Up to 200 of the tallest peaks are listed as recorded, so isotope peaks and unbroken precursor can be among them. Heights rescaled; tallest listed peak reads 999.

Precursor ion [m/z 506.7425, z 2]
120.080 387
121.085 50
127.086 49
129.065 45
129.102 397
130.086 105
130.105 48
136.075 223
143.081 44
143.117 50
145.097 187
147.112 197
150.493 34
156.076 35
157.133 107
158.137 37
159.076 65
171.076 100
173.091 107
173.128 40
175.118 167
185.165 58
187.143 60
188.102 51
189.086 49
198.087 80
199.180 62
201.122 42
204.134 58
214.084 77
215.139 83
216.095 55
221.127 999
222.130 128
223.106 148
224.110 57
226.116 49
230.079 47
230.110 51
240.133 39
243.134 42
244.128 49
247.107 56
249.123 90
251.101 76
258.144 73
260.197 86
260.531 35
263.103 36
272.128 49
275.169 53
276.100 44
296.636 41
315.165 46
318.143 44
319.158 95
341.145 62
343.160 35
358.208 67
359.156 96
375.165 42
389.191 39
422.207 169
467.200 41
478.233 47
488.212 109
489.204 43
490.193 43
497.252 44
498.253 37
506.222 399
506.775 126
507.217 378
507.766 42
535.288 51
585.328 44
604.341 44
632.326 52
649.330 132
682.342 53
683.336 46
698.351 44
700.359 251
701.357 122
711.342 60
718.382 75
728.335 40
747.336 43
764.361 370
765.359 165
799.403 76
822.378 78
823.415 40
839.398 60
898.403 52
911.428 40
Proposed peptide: TFDNIM[+15.9949]QK
Certainty: firm
PTMs: oxidation on M6
Calculated mass: 1011.4695 Da
Precursor mass error: +0.9 ppm
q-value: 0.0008
Protein's organism: Caenorhabditis elegans
Residues whose order the peaks leave open: none
Interpreted peaks: 120.080 immonium F, 121.085 immonium F M+1, 129.102 y1-H2O, 130.086 y1-NH3, 130.105 y1-H2O M+1, 147.112 y1, 221.127 a2, 222.130 a2 M+1, 249.123 b2, 258.144 y2-NH3, 275.169 y2, 343.160 int DNI, 358.208 y3-CH4SO, 422.207 y3, 490.193 int DNIM[+15.9949], 535.288 y4, 649.330 y5, 700.359 y6-CH4SO, 701.357 y6-CH4SO M+1, 747.336 y6-NH3, 764.361 y6, 765.359 y6 M+1, 911.428 y7

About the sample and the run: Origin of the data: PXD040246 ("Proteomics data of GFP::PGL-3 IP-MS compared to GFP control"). Organism of origin: Caenorhabditis elegans. The sample: material: embryos; treatment: heat stress (26 °C); extract: GFP-Trap immunoprecipitation. Proteins were cut into peptides with trypsin. Peptides were fragmented with HCD and the spectra were recorded on Orbitrap Exploris 480.